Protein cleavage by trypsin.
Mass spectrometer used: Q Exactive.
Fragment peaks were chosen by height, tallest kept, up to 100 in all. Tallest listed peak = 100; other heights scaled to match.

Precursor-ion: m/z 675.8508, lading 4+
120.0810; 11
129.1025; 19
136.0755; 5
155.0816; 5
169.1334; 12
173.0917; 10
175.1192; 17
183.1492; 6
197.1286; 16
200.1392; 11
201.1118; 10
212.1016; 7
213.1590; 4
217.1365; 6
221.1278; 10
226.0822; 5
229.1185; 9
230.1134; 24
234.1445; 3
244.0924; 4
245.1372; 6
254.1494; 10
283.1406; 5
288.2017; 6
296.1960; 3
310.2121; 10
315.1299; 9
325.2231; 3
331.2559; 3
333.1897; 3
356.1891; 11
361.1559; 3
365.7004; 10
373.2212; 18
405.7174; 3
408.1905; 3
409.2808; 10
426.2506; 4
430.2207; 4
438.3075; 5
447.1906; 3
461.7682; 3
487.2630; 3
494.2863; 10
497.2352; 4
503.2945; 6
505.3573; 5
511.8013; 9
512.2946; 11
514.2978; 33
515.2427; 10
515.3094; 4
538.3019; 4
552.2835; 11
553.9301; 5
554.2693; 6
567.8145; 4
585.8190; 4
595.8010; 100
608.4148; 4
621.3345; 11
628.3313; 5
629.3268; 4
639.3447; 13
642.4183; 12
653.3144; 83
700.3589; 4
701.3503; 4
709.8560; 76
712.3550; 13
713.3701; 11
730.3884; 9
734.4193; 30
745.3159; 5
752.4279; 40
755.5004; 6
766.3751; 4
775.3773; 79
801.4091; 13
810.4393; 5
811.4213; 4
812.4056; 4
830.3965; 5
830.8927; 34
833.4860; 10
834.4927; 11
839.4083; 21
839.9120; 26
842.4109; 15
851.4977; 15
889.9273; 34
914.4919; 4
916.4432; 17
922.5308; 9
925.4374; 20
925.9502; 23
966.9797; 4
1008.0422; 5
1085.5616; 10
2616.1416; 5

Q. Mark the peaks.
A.
155.0816 → int(AT-H2O)
169.1334 → int(PV-CO)
173.0917 → int(AT)
175.1192 → y1
197.1286 → int(PV)
200.1392 → int(AK)
212.1016 → int(TQ-H2O)
213.1590 → int(VI)
226.0822 → b2-H2O
229.1185 → int(LD)
230.1134 → int(TQ)
244.0924 → b2
310.2121 → int(PVI)
315.1299 → b3
325.2231 → int(KPV)
356.1891 → y3-NH3
361.1559 → int(TQM)
365.7004 → y6 2+
373.2212 → y3
409.2808 → int(PVIV)
426.2506 → b8 2+
430.2207 → y7 2+
438.3075 → int(KPVI)
447.1906 → int(MLDS)
461.7682 → b9 2+
503.2945 → b10-H2O 2+
512.2946 → b10 2+
552.2835 → y9 2+
567.8145 → b11-NH3 2+
595.8010 → y10 2+
621.3345 → b6-H2O
639.3447 → b6
653.3144 → y11 2+
701.3503 → y12-NH3 2+
709.8560 → y12 2+
713.3701 → y6-NH3
730.3884 → y6
734.4193 → b7-H2O
752.4279 → b7
766.3751 → y13-H2O 2+
775.3773 → y13 2+
830.3965 → y14-H2O 2+
830.8927 → y14-NH3 2+
833.4860 → b8-H2O
834.4927 → b8-H2O M+1
839.4083 → y14 2+
839.9120 → y14 2+ M+1
842.4109 → y7-NH3
851.4977 → b8
889.9273 → y15 2+
916.4432 → y16-H2O 2+
922.5308 → b9
925.4374 → y16 2+
925.9502 → y16 2+ M+1
1085.5616 → y9-H2O

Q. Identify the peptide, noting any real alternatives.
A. ENAKPVIVATQMLDSMIENSRPTR
Reliability: secure

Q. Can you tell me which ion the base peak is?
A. That peak, m/z 595.8010, is y10 2+: the last 10 residues (SMIENSRPTR), charge 2+.